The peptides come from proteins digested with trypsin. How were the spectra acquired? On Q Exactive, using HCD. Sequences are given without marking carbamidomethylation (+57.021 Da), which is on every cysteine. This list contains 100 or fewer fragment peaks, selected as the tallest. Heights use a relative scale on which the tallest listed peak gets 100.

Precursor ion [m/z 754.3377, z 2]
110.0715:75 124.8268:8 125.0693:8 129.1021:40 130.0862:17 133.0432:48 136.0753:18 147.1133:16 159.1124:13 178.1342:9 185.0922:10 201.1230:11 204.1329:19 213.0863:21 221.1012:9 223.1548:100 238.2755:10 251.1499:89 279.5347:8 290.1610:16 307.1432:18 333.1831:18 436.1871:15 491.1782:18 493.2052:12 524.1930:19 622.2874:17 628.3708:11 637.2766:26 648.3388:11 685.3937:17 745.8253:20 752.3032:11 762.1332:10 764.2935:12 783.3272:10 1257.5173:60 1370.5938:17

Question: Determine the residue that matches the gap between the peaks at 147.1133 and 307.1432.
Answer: Gap of 160.0299 observed, consistent with residue mass 160.0306 for cysteine (C) with carbamidomethylation.

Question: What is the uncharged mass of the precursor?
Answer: In daltons, 1506.661, from (m/z − 1.00728) × 2.

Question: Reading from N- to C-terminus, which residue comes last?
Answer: K = lysine.

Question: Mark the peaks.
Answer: y1 +K 147.1133 | y2 +C 307.1432 | y4 +GC 524.1930 | y5 +L 637.2766 | y6 +D 752.3032 | y11 1257.5173 | y12 +L 1370.5938 | b2 +HL 251.1499 | y1-H2O 129.1021 | y1-NH3 130.0862 | b3-H2O 290.1610 | a2 223.1548 | precursor-NH3++ 745.8253 | immonium H 110.0715 | immonium C(cam) 133.0432

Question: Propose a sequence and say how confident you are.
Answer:
  HLGFSVDDLGCCK (99%)

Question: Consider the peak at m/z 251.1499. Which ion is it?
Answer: The signal at m/z 251.1499 is annotated b2: the first 2 residues (HL), charge 1+.